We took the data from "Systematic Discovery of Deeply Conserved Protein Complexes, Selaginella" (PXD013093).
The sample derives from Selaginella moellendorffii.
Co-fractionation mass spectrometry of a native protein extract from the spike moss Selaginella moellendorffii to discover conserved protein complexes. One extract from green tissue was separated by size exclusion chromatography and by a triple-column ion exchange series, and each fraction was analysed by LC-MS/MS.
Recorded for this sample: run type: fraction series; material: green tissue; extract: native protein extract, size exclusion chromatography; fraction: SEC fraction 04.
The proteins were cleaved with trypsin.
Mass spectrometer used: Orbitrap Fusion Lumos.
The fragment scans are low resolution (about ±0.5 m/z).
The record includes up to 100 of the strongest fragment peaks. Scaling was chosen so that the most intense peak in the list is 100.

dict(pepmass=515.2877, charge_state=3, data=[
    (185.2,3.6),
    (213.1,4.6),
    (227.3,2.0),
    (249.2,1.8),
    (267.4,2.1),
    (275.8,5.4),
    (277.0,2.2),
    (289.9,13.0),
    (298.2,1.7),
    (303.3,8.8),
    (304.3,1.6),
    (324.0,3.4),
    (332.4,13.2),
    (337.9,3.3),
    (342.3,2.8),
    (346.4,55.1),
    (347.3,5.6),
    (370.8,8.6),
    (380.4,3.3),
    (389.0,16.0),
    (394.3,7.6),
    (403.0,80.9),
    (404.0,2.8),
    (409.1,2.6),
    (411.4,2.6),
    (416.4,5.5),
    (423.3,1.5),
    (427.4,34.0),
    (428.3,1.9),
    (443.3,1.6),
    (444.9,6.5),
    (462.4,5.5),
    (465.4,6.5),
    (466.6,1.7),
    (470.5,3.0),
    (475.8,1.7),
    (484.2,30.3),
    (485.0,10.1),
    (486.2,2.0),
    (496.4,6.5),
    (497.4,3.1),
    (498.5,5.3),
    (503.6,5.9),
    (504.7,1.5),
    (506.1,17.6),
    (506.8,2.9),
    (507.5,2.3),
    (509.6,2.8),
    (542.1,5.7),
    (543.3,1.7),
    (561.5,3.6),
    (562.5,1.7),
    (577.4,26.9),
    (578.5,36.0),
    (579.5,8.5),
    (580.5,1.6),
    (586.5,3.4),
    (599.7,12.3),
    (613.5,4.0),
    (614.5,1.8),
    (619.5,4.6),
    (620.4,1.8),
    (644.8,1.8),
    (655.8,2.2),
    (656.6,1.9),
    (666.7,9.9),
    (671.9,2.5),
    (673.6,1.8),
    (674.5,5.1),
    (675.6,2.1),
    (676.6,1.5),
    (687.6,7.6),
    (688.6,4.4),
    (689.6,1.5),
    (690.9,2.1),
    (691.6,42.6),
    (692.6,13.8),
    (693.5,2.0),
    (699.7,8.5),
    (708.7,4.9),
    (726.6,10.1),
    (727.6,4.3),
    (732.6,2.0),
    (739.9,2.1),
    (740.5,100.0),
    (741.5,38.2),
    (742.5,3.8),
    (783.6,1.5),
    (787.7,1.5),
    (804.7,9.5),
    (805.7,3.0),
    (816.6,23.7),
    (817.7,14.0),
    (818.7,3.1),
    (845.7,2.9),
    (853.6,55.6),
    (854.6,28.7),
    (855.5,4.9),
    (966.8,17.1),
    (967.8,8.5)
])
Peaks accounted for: y4 = 462.4 | y5 +D = 577.4 | y6 +Y = 740.5 | y6^2 = 370.8 | y7 +I = 853.6 | y7^2 = 427.4 | y8 +I = 966.8 | y8^2 = 484.2 | y12^2 = 708.7 | b4 = 465.4 | b5 +L = 578.5 | b5^2 = 289.9 | b6 +I = 691.6 | b6^2 = 346.4 | b7 +I = 804.7 | b7^2 = 403.0 | b9^2 +YD = 542.1 | b10^2 +D = 599.7 | b5-NH3 = 561.5 | b12^2 or y12-H2O^2 = 699.7 | b4 isotope = 466.6 | b5-NH3 isotope = 562.5 | b5 isotope = 579.5 | b6 isotope = 692.6 | y6 isotope = 741.5 | b7 isotope = 805.7 | y7 isotope = 854.6
First choice: KQHALIIYDDLSK
Confidence: almost certain
Runners-up: -
PTMs: none
Elemental formula: C70H114N18O21
Calculated monoisotopic mass: 1542.8406 Da
Share of listed intensity explained: 67%
Cleavages seen: 8 of 12
Species: Selaginella moellendorffii